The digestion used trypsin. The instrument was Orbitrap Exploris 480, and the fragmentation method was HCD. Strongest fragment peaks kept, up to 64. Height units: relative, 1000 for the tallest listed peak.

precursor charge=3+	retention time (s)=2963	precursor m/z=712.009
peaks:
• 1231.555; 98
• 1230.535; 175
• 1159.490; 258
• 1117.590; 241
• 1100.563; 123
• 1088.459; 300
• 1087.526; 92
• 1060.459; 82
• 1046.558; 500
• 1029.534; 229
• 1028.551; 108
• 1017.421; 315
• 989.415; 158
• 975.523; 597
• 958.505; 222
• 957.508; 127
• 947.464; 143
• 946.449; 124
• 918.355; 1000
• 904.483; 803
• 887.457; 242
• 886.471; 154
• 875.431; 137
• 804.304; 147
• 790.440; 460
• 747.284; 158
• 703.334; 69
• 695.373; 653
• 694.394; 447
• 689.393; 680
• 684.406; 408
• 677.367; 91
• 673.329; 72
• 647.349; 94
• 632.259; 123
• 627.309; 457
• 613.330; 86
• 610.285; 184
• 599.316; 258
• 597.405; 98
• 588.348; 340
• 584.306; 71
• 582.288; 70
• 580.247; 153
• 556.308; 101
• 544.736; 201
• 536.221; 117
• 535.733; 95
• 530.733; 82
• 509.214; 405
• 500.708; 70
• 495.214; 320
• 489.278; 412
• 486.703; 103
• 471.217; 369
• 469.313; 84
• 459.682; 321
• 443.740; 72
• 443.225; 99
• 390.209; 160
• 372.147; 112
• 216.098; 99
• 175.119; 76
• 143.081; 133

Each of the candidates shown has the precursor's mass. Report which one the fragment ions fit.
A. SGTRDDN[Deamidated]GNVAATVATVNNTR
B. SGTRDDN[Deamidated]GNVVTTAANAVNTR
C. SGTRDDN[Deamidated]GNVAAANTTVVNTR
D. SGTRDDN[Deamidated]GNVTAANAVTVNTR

C fits best. b and y ions matched: 16 for A, 11 for B, 22 for C and 12 for D.

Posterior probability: 98%
Ion assignments:
175.119 y1
390.209 y3
489.278 y4
588.348 y5
689.393 y6
790.440 y7
904.483 y8
975.523 y9
1046.558 y10
1117.590 y11
632.259 b6
747.284 b7
804.304 b8
918.355 b9
459.682 b9^2+
1017.421 b10
509.214 b10^2+
1088.459 b11
544.736 b11^2+
1159.490 b12
580.247 b12^2+
1230.535 b13
886.471 y8-18
887.457 y8-17
443.740 y8-18^2+
957.508 y9-18
958.505 y9-17
1028.551 y10-18
1029.534 y10-17
1100.563 y11-17
535.733 b11-18^2+
536.221 b11-17^2+
1060.459 a11
143.081 internal AA
216.098 internal NT